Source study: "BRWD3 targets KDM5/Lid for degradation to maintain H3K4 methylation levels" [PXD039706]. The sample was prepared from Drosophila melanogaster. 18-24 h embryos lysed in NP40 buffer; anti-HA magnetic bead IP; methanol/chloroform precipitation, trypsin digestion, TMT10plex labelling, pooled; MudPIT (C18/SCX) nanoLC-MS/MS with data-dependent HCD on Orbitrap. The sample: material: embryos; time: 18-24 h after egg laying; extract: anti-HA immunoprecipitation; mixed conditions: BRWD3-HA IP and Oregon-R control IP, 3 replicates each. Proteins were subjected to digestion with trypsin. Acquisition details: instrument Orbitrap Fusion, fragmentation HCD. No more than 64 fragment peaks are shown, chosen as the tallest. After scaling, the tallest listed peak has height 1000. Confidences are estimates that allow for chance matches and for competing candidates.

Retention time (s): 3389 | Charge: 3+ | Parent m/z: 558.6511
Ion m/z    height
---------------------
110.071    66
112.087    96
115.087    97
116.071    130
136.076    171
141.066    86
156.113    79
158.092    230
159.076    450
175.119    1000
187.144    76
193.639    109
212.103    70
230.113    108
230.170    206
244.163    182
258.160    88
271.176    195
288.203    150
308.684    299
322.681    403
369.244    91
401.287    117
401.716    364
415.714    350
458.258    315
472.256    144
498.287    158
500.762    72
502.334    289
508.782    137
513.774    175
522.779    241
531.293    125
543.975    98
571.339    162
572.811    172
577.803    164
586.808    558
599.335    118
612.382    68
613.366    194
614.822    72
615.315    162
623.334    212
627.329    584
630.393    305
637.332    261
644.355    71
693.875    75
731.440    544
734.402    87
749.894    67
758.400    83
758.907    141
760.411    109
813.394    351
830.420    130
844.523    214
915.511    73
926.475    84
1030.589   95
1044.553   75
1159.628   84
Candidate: [TMT6plex]-REEE[Carbamidomethyl]LTQTLLR
Probability correct: 90%
Monoisotopic mass: 1672.9311 Da
Share of listed intensity explained: 65%
Bonds covered: 10 of 10
Order taken from the database: none
Fragment assignments: y1 = 175.119 | y2 = 288.203 | y3 = 401.287 | y4 = 502.334 | y5 = 630.393 | y6 = 731.440 | y7 = 844.523 | y8 = 1030.589 | y9 = 1159.628 | b1++ = 193.639 | b2++ = 258.160 | b3 = 644.355 | b3++ = 322.681 | b4 = 830.420 | b4++ = 415.714 | b5++ = 472.256 | b6 = 1044.553 | b6++ = 522.779 | b7++ = 586.808 | b8++ = 637.332 | b9++ = 693.875 | y1-NH3 = 158.092 | y2-NH3 = 271.176 | y5-H2O = 612.382 | y5-NH3 = 613.366 | b2-NH3 = 498.287 | b3-NH3 = 627.329 | b4-NH3 = 813.394 | b5-NH3 = 926.475 | b6-H2O++ = 513.774 | b7-H2O++ = 577.803 | int TQ-H2O = 212.103 | int TQ = 230.113 | imm. R-NH3 = 112.087 | cleaved tag = 230.170